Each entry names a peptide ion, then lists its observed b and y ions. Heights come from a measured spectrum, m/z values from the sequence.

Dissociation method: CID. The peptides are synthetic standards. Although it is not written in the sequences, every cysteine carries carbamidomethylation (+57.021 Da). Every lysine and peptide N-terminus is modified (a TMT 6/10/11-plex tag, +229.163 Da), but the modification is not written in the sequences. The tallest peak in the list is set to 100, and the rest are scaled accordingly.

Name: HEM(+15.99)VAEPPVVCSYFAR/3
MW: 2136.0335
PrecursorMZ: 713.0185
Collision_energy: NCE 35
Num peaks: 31
248.639 1 b2++
322.157 6 b3++
367.229 1 b1
371.691 11 b4++
393.224 3 y3
407.210 11 b5++
471.731 17 b6++
496.272 1 b2
520.258 14 b7++
549.774 4 y9++
556.288 1 y4
598.300 100 y10++
618.318 6 b9++
643.320 5 y5
662.821 2 y11++
667.852 3 b10++
698.340 2 y12++
742.376 4 b4
747.868 1 b11++
791.384 1 b12++
803.350 7 y6
813.413 6 b5
872.915 2 b13++
902.419 6 y7
942.455 62 b6
946.450 2 b14++
981.968 1 b15++
1001.487 1 y8
1098.540 8 y9
1195.593 15 y10
1324.635 2 y11

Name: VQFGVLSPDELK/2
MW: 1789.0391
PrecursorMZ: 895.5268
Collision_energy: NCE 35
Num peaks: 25
329.239 26 b1
376.276 48 y1
457.297 39 b2
489.360 36 y2
565.337 3 y8++
604.366 24 b3
618.402 99 y3
661.387 37 b4
667.382 5 y10++
731.411 6 y11++
733.429 18 y4
760.456 99 b5
830.482 100 y5
873.540 99 b6
917.514 78 y6
960.572 74 b7
1030.598 80 y7
1057.624 4 b8
1129.667 11 y8
1172.651 73 b9
1186.688 53 y9
1301.694 24 b10
1333.756 32 y10
1414.778 13 b11
1461.815 15 y11

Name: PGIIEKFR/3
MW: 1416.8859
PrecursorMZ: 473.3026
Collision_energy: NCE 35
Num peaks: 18
175.119 19 y1
322.187 5 y2
340.226 76 y3++
384.244 17 b2
404.748 4 y4++
461.290 7 y5++
497.328 44 b3
517.832 3 y6++
546.342 14 y7++
548.860 62 b6++
610.413 17 b4
622.394 100 b7++
679.445 5 y3
739.455 25 b5
808.488 4 y4
921.572 5 y5
1034.656 2 y6
1091.677 2 y7

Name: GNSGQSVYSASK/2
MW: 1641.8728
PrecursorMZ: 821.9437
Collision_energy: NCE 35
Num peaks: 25
287.192 8 b1
376.276 34 y1
401.235 21 b2
463.308 49 y2
485.774 1 y7++
488.267 15 b3
534.345 31 y3
545.288 14 b4
578.314 2 y9++
621.377 70 y4
673.347 46 b5
678.852 4 y11++
760.379 47 b6
784.440 100 y5
859.447 57 b7
883.509 29 y6
970.541 47 y7
1022.510 49 b8
1098.599 8 y8
1109.542 25 b9
1155.621 24 y9
1180.580 28 b10
1242.653 12 y10
1267.612 25 b11
1356.696 10 y11

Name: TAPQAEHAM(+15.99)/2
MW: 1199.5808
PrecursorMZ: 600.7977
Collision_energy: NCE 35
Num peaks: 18
237.090 4 y2
331.218 3 b1
374.149 11 y3
402.255 7 b2
435.692 5 y8++
482.756 53 b7++
499.308 1 b3
503.192 3 y4
518.275 100 b8++
574.229 7 y5
627.366 6 b4
698.403 7 b5
702.288 1 y6
799.340 7 y7
827.446 35 b6
870.377 3 y8
964.505 9 b7
1035.542 5 b8

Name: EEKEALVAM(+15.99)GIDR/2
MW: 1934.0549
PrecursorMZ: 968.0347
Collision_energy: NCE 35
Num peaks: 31
290.146 1 y2
359.213 10 b1
460.251 12 y4
488.255 17 b2
579.842 6 b6++
607.287 4 y5
629.376 5 b7++
664.895 13 b8++
678.324 22 y6
724.411 29 y11++
738.413 5 b9++
766.923 6 b10++
777.392 10 y7
788.932 52 y12++
823.465 10 b11++
845.513 20 b3
880.979 54 b12++
890.476 35 y8
961.514 3 y9
974.556 29 b4
1045.593 18 b5
1090.556 8 y10
1158.677 31 b6
1257.745 49 b7
1328.783 22 b8
1447.814 8 y11
1475.818 6 b9
1532.839 1 b10
1576.857 9 y12
1645.923 6 b11
1760.950 100 b12

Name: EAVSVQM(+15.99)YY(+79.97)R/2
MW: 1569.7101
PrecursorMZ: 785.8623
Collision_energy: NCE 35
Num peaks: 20
359.213 57 b1
418.149 12 y2
430.250 59 b2
478.191 2 y6++
521.707 3 y7++
529.318 100 b3
581.212 21 y3
606.760 2 y9++
616.350 39 b4
715.419 55 b5
728.247 42 y4
843.477 56 b6
856.306 13 y5
955.374 17 y6
990.513 18 b7
1042.406 70 y7
1141.475 25 y8
1153.576 13 b8
1212.512 37 y9
1396.606 15 b9

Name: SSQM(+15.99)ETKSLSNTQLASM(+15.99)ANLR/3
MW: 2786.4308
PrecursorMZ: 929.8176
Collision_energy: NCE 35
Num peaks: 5
834.437 50 b11++
884.961 100 b12++
948.990 50 b13++
1005.533 50 b14++
1041.051 50 b15++

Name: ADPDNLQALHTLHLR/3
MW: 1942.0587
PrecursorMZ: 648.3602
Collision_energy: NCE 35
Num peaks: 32
213.135 2 y3++
288.203 6 y2
301.207 3 b1
388.730 21 y6++
416.234 79 b2
425.262 19 y3
445.272 8 y7++
480.791 23 y8++
513.287 6 b3
538.346 23 y4
544.820 8 y9++
601.362 11 y10++
628.314 63 b4
639.394 100 y5
652.843 5 b10++
658.383 18 y11++
703.367 19 b11++
715.897 5 y12++
742.357 60 b5
759.909 16 b12++
764.423 89 y13++
776.453 69 y6
821.937 3 y14++
828.439 13 b13++
855.441 23 b6
884.981 18 b14++
889.537 29 y7
960.574 27 y8
983.500 6 b7
1054.537 16 b8
1088.632 8 y9
1167.621 18 b9